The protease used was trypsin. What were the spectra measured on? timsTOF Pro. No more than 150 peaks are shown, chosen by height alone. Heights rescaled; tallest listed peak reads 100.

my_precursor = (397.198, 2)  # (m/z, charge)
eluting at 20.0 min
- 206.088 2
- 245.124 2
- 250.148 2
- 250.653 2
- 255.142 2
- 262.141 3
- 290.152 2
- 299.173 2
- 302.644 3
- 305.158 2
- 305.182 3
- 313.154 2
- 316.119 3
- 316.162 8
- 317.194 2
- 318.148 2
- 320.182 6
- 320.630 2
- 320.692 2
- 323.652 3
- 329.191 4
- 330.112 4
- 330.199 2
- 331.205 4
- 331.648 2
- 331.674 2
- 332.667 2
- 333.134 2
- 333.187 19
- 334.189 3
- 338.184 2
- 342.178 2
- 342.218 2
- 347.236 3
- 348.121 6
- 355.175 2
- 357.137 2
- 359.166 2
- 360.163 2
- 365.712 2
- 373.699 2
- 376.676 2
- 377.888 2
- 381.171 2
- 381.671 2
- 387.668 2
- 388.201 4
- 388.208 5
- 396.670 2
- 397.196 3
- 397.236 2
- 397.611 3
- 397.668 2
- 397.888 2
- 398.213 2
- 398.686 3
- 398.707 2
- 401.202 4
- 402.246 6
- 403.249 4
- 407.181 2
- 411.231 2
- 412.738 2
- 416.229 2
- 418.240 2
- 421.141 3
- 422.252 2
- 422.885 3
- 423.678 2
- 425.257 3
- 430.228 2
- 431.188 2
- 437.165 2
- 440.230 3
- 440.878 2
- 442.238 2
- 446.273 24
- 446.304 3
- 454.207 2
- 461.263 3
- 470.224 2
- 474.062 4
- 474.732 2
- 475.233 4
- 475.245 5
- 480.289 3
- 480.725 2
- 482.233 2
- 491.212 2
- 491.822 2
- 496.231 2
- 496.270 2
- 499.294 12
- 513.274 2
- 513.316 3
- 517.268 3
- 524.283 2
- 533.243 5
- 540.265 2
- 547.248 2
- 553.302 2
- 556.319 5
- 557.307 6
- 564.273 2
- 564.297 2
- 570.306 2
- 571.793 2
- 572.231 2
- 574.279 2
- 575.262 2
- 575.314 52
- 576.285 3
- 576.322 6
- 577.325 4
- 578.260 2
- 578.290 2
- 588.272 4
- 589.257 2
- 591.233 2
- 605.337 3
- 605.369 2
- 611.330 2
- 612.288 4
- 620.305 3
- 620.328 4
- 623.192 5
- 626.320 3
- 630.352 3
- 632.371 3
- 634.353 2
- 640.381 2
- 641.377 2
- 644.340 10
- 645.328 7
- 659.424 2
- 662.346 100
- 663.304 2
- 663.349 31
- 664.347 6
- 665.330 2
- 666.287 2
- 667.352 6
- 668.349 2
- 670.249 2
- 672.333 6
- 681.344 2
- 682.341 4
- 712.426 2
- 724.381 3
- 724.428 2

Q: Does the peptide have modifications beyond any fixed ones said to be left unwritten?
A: No modifications to list.

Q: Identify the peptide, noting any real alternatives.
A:
  MSEIASR [98%]

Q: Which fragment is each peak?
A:
ion	m/z
y(6)	662.346
y(5)	575.314
y(6) M+1	663.349
y(4)	446.273
y(3)	333.187
y(6)-18	644.340
y(3)-17	316.162
y(5)-18	557.307
b(3)	348.121
y(6) M+2	664.347
y(5) M+1	576.322
y(5) M+2	577.325
int SEIA	401.202
b(3)-18	330.112
y(3) M+1	334.189
p^2+	397.196
y(6)^2+	331.674
y(2)-17	245.124

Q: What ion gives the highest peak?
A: The identity of the m/z 662.346 peak is y(6): the last 6 residues (SEIASR), charge 1+.

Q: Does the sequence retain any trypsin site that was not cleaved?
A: Zero missed sites.

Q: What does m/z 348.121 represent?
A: m/z 348.121 is labelled b(3), which refers to the first 3 residues (MSE), charge 1+.